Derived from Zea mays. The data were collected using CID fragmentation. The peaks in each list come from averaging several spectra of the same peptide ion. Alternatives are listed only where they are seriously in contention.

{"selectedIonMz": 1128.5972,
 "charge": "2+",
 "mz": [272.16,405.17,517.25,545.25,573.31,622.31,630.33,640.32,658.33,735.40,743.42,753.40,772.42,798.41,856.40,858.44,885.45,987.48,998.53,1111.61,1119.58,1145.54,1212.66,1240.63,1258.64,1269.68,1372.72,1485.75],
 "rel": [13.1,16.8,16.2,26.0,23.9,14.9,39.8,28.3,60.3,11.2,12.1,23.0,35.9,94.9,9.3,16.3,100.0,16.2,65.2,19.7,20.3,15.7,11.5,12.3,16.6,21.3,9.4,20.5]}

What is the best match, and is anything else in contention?
STEGGLLISEGTIISPAGPGFPR
ID confidence: 0.99

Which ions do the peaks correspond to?
573.31 (y5); 630.33 (y6); 798.41 (y8); 885.45 (y9); 998.53 (y10); 1111.61 (y11); 1212.66 (y12); 1269.68 (y13); 1485.75 (y15); 545.25 (b6); 658.33 (b7); 858.44 (b9); 987.48 (b10); 1145.54 (b12); 1258.64 (b13); 640.32 (b7-H2O); 753.40 (b8-H2O); 1240.63 (b13-H2O); 517.25 (a6); 1119.58 (prec-H2O 2+); 272.16 (internal GTI)

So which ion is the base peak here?
m/z 885.45 is labelled y9, which refers to the last 9 residues (SPAGPGFPR), charge 1+.

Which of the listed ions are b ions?
b6, b7, b9, b10, b12 and b13.

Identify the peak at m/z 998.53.
m/z 998.53 = y10; the last 10 residues (ISPAGPGFPR), charge 1+.

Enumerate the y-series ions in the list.
y5, y6, y8, y9, y10, y11, y12, y13 and y15.